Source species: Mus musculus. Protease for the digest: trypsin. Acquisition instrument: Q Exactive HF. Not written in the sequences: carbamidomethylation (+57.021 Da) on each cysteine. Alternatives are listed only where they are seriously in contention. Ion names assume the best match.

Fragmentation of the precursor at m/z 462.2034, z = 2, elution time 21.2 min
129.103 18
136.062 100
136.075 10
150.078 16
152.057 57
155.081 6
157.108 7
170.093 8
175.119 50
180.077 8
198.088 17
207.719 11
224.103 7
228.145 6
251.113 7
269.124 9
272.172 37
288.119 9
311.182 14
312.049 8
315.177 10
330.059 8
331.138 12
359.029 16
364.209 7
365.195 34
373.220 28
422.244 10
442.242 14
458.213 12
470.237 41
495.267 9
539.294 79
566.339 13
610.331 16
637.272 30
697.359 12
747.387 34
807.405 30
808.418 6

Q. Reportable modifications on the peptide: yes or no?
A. Yes, phosphorylation on S5.

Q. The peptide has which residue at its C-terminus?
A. Arginine, written R.

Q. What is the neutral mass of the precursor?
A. Neutral mass: 922.392 Da; formula: (m/z − 1.00728) × 2.

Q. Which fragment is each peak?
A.
| m/z | ion |
|---|---|
| 175.119 | y1 |
| 373.220 | y3 |
| 637.272 | y5 |
| 157.108 | y1-H2O |
| 442.242 | y4-H3PO4 |
| 539.294 | y5-H3PO4 |
| 610.331 | y6-H3PO4 |
| 697.359 | y7-H3PO4 |
| 198.088 | b2-H2O |
| 269.124 | b3-H2O |

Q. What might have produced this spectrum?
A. QSAPS(+79.97)PTR, 98%

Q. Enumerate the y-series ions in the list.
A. y1, y3 and y5.

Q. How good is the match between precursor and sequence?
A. The error is +1.4 ppm relative to the theoretical m/z of 462.2028.

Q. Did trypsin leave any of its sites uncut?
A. It has none.